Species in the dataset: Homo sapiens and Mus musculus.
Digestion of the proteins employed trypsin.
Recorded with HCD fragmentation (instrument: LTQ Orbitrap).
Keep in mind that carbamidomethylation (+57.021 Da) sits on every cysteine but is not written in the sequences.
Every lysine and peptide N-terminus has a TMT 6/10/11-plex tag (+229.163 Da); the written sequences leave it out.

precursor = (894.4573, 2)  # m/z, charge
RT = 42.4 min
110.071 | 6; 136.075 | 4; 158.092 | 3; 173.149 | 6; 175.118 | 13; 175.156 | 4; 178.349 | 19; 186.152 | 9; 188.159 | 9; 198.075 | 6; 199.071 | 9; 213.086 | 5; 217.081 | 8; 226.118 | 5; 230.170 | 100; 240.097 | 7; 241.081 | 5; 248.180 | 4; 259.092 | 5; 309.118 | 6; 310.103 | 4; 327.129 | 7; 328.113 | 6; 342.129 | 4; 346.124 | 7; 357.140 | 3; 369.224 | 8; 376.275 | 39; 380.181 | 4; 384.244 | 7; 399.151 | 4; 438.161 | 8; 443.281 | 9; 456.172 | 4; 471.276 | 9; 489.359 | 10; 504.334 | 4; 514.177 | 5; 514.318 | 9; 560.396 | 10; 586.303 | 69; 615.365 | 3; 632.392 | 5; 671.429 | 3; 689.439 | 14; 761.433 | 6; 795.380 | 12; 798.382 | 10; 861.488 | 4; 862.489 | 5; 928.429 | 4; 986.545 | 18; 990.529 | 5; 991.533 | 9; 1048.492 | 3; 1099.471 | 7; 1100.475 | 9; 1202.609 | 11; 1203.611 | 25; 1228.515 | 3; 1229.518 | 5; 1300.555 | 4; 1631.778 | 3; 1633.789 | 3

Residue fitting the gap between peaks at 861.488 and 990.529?
That is a gap of 129.041, so it matches glutamate (E) (residue mass 129.043).

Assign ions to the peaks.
{"376.275": "y1 +K", "489.359": "y2 +L", "560.396": "y3 +A", "689.439": "y4 +E", "861.488": "y6 +GD", "990.529": "y7 +E", "1202.609": "y9 +PD", "384.244": "b2 +PG", "471.276": "b3 +S", "586.303": "b4 +D", "798.382": "b6 +PD", "1099.471": "b9 +EGD", "1228.515": "b10 +E", "671.429": "y4-H2O", "443.281": "a3", "328.113": "internal DPD", "342.129": "internal PDE", "357.140": "internal GSDP", "399.151": "internal PDEG", "514.177": "internal PDEGD", "230.170": "whole tag", "1100.475": "b9 13C"}

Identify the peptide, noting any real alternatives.
PGSDPDEGDEALK - very high, 99%

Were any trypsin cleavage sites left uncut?
The peptide contains none.

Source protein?
Inositol 1,4,5-trisphosphate-gated calcium channel ITPR2 (ITPR2, Q14571, Homo sapiens), residues 2128 to 2140.

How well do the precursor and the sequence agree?
The m/z calculates to 894.4568, so the error is +0.5 ppm.